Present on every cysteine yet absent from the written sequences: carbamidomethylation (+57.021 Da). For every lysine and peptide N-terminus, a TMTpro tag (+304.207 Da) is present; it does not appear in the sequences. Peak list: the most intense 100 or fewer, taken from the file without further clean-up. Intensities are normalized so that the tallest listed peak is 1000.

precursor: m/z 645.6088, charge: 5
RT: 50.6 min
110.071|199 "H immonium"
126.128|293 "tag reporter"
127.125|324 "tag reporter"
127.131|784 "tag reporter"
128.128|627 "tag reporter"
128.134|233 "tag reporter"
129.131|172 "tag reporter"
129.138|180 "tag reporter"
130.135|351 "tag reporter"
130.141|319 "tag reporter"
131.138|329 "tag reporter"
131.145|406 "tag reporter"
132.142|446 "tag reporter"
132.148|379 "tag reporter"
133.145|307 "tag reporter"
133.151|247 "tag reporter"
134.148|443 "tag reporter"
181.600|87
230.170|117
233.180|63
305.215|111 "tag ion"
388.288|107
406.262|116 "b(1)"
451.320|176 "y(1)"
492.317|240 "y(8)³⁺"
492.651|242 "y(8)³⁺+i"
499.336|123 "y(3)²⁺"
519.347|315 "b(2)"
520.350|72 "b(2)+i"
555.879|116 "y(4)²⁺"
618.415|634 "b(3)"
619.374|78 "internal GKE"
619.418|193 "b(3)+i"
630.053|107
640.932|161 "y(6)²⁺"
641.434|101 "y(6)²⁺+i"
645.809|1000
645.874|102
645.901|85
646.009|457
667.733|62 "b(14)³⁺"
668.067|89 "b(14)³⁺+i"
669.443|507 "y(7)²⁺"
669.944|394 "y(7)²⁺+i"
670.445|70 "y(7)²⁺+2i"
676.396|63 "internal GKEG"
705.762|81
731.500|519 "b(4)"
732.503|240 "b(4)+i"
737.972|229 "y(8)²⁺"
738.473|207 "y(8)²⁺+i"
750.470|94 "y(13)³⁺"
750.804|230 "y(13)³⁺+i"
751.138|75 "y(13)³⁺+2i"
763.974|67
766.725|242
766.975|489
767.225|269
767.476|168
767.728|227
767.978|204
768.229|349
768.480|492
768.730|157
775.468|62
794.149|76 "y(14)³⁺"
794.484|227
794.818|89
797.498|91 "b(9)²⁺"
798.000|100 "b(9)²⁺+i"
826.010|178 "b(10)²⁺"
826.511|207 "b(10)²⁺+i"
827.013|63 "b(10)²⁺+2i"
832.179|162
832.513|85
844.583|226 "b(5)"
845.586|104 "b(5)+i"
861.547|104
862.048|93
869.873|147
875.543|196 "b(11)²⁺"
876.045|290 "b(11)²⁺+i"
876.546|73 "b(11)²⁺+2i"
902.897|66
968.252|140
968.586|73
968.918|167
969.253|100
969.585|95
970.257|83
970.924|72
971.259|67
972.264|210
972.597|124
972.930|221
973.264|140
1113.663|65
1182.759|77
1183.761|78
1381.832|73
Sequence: TLVLLMGKEGVHGGLINKK
Probability: 99%
PTMs: only the fixed ones
Chemical formula: C122[13C]28H259N29[15N]8O36S
Theoretical neutral mass: 3222.9996 Da
Bond coverage: 15 of 18
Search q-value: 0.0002
From protein: Profilin-1 (Pfn1, P62962)

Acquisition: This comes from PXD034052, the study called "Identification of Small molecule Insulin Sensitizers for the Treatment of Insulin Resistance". Species sampled: Mus musculus. The sample: multiplex: pooled TMTpro-16plex channels of mixed experimental conditions. Cleavage enzyme: trypsin. The peptide ions were fragmented by HCD; the mass spectrometer was Orbitrap Eclipse.